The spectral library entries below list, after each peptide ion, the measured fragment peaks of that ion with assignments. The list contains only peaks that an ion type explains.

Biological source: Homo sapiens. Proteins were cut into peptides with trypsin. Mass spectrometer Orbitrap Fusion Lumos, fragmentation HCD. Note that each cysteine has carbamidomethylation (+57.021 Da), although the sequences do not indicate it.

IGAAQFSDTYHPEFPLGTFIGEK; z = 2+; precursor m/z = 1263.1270
171.1132(366)[b2] 200.1035(434)[int(AQ)] 227.1035(147)[int(PE)] 235.1185(98)[int(HP)] 242.1507(550)[b3] 258.1459(213)[y2-H2O] 268.1667(179)[int(PLG)] 276.1574(109)[y2]
285.1935(230)[a4] 313.1887(266)[b4] 328.1631(244)[int(GAAQ)] 333.1784(834)[y3] 347.1703(275)[int(AQF)] 369.2153(158)[int(PLGT)] 374.1728(236)[int(PEF)] 402.1781(117)[int(TYH)]
424.2216(119)[b5-NH3] 441.2478(162)[b5] 446.2630(483)[y4] 516.2837(207)[int(PLGTF)] 588.3152(116)[b6] 593.3311(384)[y5] 629.3691(146)[int(PLGTFI)] 694.3806(188)[y6]
751.4023(378)[y7] 873.4136(129)[b9-H2O] 891.4144(99)[b9] 943.5244(123)[y9-H2O] 961.5390(857)[y9] 1054.4800(134)[b10] 1108.6039(338)[y10] 1163.5526(296)[a11]
1173.5388(114)[b11-H2O] 1191.5480(579)[b11] 1316.6940(150)[y12-H2O] 1334.7032(999)[y12] 1417.6466(151)[b13] 1453.7476(133)[y13-H2O] 1471.7621(163)[y13] 1536.7208(139)[a14]
1537.7180(151)[a14 13C] 1564.7112(214)[b14] 1937.9325(107)[y17] 1938.9304(139)[y17 13C]
Probability: 0.99

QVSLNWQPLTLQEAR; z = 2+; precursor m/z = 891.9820
159.0924(43)[Imm-W] 173.1292(45)[int(SL-CO)] 175.1197(97)[y1] 183.1135(76)[int(SL-H2O)] 200.1403(155)[a2] 201.1241(42)[int(SL)] 210.1248(29)[b2-H2O] 211.1089(30)[b2-NH3]
226.1197(28)[int(QP)] 228.1355(111)[b2] 242.1514(24)[int(LQ)] 246.1574(67)[y2] 273.1361(26)[int(NW-CO)] 297.1574(92)[b3-H2O] 298.1420(35)[b3-NH3] 301.1311(25)[int(NW)]
315.1681(109)[b3] 375.2014(24)[y3] 410.2428(52)[b4-H2O] 411.2294(25)[b4-NH3] 429.1925(25)[int(NWQ)] 501.2494(29)[int(SLNW)] 503.2605(39)[y4] 524.2851(41)[b5-H2O]
525.2714(71)[b5-NH3] 542.2931(20)[b5] 616.3444(53)[y5] 710.3616(33)[b6-H2O] 711.3505(92)[b6-NH3] 717.3931(76)[y6] 728.3775(18)[b6] 830.4700(27)[y7]
838.4265(34)[b7-H2O] 839.4114(34)[b7-NH3] 882.9738(67)[parent-H2O^2] 883.4799(83)[parent-H2O^2 13C] 910.5027(42)[y8-NH3] 927.5309(999)[y8] 1038.5647(92)[y9-NH3] 1055.5876(289)[y9]
1224.6427(18)[y10-NH3] 1241.6694(260)[y10] 1338.6794(27)[y11-NH3] 1355.7136(219)[y11] 1468.7968(66)[y12] 1538.7914(23)[y13-NH3] 1555.8301(218)[y13]
Probability: 0.99

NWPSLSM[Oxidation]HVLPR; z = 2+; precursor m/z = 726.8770
157.0979(49)[int(PS-CO)] 159.0924(238)[Imm-W] 167.0822(48)[int(PS-H2O)] 175.1197(188)[y1] 185.0929(81)[int(PS)] 255.1467(65)[y2-NH3] 272.1734(254)[y2] 273.1361(875)[a2]
283.1203(50)[b2-H2O] 284.1048(76)[b2-NH3] 301.1312(143)[b2] 385.2588(155)[y3] 428.2337(39)[y7^2] 484.3275(82)[y4] 484.7713(48)[y8^2] 496.2894(44)[y9-CH4SO^2]
528.2893(91)[y9^2] 544.8179(320)[y10-CH4SO^2] 567.8074(50)[y10-H2O^2] 568.3088(55)[y10-NH3^2] 576.8176(649)[y10^2] 621.3879(144)[y5] 661.3430(35)[y11-NH3^2] 667.3301(45)[b6-H2O]
669.3060(41)[int(PSLSM[Oxidation]H)] 669.8544(39)[y11^2] 791.4554(154)[y7-CH4SO] 855.4541(175)[y7] 968.5276(85)[y8] 991.5728(138)[y9-CH4SO] 1055.5703(173)[y9] 1088.6265(999)[y10-CH4SO]
1152.6249(802)[y10]
Probability: 0.99